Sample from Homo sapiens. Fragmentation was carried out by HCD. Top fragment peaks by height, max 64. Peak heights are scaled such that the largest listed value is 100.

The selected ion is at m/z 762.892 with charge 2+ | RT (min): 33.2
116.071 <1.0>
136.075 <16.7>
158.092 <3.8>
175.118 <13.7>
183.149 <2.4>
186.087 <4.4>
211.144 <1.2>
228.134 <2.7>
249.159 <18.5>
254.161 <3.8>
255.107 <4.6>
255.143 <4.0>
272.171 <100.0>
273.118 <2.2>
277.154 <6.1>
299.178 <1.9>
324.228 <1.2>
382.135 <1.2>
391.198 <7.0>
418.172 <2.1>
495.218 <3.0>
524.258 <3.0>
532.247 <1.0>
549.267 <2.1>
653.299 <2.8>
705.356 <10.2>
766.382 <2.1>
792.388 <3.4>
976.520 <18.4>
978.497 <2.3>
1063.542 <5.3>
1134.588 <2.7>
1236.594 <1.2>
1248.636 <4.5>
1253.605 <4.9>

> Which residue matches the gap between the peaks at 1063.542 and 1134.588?
The difference is 71.046, which corresponds to alanine (A), residue mass 71.037.

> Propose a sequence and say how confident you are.
YINASPIIEHDPR
Confidence: 0.99

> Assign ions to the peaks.
136.08 is imm Y, 158.09 is y1-NH3, 175.12 is y1, 183.15 is int(PI-CO), 186.09 is int(NA), 211.14 is int(PI), 228.13 is int(IN), 249.16 is a2, 254.16 is y2-H2O, 255.11 is int(NAS-H2O), 255.14 is y2-NH3, 272.17 is y2, 273.12 is int(NAS), 277.15 is b2, 324.23 is int(PII), 382.14 is int(EHD), 391.20 is b3, 495.22 is int(IEHD), 524.26 is y4, 549.27 is b5, 653.30 is y5, 705.36 is int(PIIEHD), 766.38 is y6, 976.52 is y8, 1063.54 is y9, 1134.59 is y10, 1236.59 is b11-NH3, 1248.64 is y11, 1253.61 is b11